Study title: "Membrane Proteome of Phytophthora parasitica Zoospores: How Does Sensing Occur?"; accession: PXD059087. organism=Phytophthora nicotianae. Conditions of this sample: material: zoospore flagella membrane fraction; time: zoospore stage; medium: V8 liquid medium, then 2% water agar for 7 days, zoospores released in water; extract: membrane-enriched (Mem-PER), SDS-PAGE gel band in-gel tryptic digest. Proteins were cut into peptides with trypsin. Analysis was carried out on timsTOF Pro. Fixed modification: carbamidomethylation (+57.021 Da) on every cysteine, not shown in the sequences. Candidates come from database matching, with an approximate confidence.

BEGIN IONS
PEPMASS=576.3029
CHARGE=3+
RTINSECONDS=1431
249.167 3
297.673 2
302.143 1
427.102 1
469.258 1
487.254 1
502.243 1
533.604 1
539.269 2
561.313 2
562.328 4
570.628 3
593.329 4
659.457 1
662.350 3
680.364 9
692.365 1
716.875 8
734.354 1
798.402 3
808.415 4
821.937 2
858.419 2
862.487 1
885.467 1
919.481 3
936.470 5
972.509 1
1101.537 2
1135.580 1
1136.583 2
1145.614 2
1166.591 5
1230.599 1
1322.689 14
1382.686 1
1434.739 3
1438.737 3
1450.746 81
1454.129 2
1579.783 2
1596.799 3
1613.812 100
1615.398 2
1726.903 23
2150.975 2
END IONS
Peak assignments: {"y5+": 593.33, "y6+ +S": 680.36, "y7+ +Q": 808.42, "y11+": 1166.59, "y12+ +R": 1322.69, "y13+ +Q": 1450.75, "y14+ +Y": 1613.81, "b4+": 561.31, "b8+": 919.48, "y6-H2O+": 662.35, "y13-H2O++": 716.88, "y14-NH3+": 1596.80, "y14-H2O++": 798.40, "p-NH3+++": 570.63, "p+": 1726.90}
Candidate: IYQRPFGGQSLEFGK
Chance of being right: 99%
PTMs: none | Calculated monoisotopic mass: 1725.8839 Da | Share of listed intensity explained: 83% | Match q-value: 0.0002 | Neutral mass: 1725.887 Da | Order not fixed by the main ion series: P5-G8, L11-K15